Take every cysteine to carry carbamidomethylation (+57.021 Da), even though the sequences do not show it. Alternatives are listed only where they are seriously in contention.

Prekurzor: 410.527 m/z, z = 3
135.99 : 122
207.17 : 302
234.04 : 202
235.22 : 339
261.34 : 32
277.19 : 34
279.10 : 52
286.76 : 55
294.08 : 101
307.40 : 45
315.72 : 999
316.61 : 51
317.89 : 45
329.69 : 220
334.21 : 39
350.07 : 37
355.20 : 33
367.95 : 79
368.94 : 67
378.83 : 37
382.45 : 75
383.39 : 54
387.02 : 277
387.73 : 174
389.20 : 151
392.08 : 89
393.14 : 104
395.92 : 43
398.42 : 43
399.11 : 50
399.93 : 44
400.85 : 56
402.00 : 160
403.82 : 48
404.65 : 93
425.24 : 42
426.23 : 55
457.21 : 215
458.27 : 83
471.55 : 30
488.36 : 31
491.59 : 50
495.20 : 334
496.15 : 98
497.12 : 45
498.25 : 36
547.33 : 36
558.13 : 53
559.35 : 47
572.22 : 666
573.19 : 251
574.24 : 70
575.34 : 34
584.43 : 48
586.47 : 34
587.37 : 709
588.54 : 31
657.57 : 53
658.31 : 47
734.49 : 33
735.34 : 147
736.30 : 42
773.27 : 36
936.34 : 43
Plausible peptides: {"PHM[Oxidation]LYDYFK": 0.99}
Mods: oxidation on M3
Formula: C59H80N12O15S
Matched intensity: 45%
Bond coverage: 5 of 8
From protein: glutamate synthase (ferredoxin) (KP509_38G027700, A0A8T2Q2J3)
Taxon: Ceratopteris richardii
Observed mass: 1228.559 Da
Residues the ladder does not order: P1-H2, M3-L4, F8-K9
Peak annotations:
135.99,immonium Y
207.17,a2
235.22,b2
286.76,y4++
294.08,y2
329.69,b5++
387.02,b6++
404.65,precursor-H2O+++
457.21,y3
458.27,y3 M+1
495.20,b4
496.15,b4 M+1
572.22,y4
573.19,y4 M+1
658.31,b5
735.34,y5
736.30,y5 M+1
773.27,b6
936.34,b7

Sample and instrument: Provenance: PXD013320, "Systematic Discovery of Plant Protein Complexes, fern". Sample from Ceratopteris richardii. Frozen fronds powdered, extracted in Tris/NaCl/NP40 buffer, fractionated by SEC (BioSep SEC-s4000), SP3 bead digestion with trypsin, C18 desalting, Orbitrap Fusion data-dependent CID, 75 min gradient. Sample conditions: run type: fraction series; material: frond extract; extract: native extract, size exclusion chromatography. The digestion used trypsin. Run on Orbitrap Fusion. Low-resolution MS/MS; allow 0.5 m/z on fragment masses.